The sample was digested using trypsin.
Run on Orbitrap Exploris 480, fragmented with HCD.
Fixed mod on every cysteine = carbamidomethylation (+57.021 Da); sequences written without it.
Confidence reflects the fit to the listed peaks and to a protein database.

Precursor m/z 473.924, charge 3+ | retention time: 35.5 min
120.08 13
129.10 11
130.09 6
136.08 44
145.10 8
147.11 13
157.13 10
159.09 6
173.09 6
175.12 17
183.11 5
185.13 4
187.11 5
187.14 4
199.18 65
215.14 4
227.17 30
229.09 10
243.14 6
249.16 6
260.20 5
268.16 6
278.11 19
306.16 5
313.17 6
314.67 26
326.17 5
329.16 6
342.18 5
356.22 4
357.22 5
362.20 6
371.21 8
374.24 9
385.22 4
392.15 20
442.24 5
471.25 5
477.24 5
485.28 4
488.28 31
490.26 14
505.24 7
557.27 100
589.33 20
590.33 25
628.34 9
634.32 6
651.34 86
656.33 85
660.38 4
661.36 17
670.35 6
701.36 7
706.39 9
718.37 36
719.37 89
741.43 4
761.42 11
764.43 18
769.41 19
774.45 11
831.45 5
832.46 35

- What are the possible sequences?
  GDRIDVLYNNIK
Confidence in the match: 99%

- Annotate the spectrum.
  129.10 (y1-H2O), 130.09 (y1-NH3), 136.08 (imm(Y)), 147.11 (y1), 229.09 (int(NN)), 260.20 (y2), 278.11 (int(YN)), 326.17 (y5²⁺), 329.16 (b3), 342.18 (int(NNI)), 357.22 (y3-NH3), 374.24 (y3), 385.22 (int(DRI)), 392.15 (int(YNN)), 442.24 (b4), 471.25 (y4-NH3), 488.28 (y4), 490.26 (int(VLYN)), 505.24 (int(LYNN)), 557.27 (b5), 628.34 (a6), 634.32 (y5-NH3), 651.34 (y5), 656.33 (b6), 764.43 (y6), 769.41 (b7)

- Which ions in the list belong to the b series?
  b3, b4, b5, b6 and b7.

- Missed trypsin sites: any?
  1, located after R3.